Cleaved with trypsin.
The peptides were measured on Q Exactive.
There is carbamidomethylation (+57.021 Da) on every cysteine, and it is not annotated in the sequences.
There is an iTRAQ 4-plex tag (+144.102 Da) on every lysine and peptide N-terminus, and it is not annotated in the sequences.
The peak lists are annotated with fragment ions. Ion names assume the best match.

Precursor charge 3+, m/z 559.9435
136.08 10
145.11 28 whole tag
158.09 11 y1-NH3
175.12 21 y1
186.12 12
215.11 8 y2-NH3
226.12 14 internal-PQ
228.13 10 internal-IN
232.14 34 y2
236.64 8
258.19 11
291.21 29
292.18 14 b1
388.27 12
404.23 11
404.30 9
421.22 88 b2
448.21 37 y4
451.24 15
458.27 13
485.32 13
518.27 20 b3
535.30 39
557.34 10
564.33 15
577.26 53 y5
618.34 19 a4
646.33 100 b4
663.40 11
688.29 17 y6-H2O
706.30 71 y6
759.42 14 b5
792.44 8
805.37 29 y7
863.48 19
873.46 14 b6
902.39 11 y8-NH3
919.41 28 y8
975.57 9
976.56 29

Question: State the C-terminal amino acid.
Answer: Arginine (R).

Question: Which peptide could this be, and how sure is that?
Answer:
  FEPQINVEESEGR, very high, 99%

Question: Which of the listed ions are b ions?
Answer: b1, b2, b3, b4, b5 and b6.

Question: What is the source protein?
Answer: glycerol kinase (Gykl1, Q8C635), residues 487 to 499.